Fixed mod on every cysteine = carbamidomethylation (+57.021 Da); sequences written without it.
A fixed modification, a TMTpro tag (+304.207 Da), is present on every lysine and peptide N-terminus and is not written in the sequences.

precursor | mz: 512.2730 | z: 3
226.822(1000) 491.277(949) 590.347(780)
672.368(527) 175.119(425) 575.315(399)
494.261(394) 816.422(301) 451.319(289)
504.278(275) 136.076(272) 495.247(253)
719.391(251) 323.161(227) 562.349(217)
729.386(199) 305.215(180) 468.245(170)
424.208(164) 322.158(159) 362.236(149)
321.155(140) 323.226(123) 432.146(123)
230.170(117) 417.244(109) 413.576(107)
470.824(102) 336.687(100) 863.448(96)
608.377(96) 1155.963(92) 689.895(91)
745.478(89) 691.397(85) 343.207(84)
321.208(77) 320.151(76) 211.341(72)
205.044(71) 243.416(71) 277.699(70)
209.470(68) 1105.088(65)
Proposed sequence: GEVESGPASIER 99%
PTMs: only the fixed ones; Error: +0.8 ppm; Bonds covered: 10 of 11; Protein match: Efflux transporter (nolG, Q6MIU0); Protein positions: 801-812; Neutral mass: 1533.797 Da; Order not fixed by the main ion series: I10-E11
Explained peaks: 175.119 y1; 417.244 y3; 504.278 y4; 575.315 y5; 672.368 y6; 336.687 y6^2+; 729.386 y7; 816.422 y8; 362.236 b1; 491.277 b2; 590.347 b3; 719.391 b4; 863.448 b6; 562.349 a3; 691.397 a4; 305.215 cleaved tag

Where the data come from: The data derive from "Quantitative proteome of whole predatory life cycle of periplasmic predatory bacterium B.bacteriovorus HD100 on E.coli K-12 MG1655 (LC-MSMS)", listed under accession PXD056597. The sample was obtained from Bdellovibrio bacteriovorus HD100. Sample details: strain: HD100 and K-12 MG1655; material: cell pellet; genotype: wild type; medium: Ca/HEPES buffer. The digesting enzyme was trypsin. Mass spectrometer used: Orbitrap Fusion Lumos.